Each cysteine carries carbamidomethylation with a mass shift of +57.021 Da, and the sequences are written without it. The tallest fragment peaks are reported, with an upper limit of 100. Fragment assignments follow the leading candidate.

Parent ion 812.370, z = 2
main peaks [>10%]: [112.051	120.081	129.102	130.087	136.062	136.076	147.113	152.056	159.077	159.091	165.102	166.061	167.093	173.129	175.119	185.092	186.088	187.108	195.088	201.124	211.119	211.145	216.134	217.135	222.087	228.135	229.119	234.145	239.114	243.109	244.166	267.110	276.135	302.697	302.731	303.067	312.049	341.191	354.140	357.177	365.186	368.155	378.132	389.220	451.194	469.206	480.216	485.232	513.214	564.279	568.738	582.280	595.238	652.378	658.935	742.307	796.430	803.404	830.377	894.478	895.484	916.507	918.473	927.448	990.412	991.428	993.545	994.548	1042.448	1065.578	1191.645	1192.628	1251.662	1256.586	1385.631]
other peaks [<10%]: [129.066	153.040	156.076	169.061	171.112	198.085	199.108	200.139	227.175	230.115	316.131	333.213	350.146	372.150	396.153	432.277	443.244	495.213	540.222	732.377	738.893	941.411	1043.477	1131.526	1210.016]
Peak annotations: 147.113 is y1 | 234.145 is y2 | 365.186 is y3 | 480.216 is y4 | 595.238 is y5 | 742.307 is y6 | 941.411 is y8 | 1042.448 is y9 | 1256.586 is y11 | 1385.631 is y12 | 239.114 is b2 | 368.155 is b3 | 469.206 is b4 | 582.280 is b5 | 129.102 is y1-H2O | 130.087 is y1-NH3 | 216.134 is y2-H2O | 513.214 is y9-NH3(2+) | 350.146 is b3-H2O | 451.194 is b4-H2O | 564.279 is b5-H2O | 211.119 is a2 | 378.132 is FDD internal | 120.081 is Imm-F
Likeliest peptide: THETITQAFDDMSK [0.99]
Modified residues: none
Calculated monoisotopic mass: 1622.7246 Da
Share of listed intensity explained: 37%
Cleavages seen: 11 of 13
Protein's organism: Caenorhabditis elegans
Neutral mass: 1622.725 Da
Order not shown by the fragments: T1-H2, Q7-A8

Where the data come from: The study covers Caenorhabditis elegans and Homo sapiens. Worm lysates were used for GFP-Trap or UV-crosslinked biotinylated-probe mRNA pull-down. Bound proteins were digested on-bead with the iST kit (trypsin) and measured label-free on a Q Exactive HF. The digestion used trypsin. How were the spectra acquired? On Q Exactive HF, using HCD.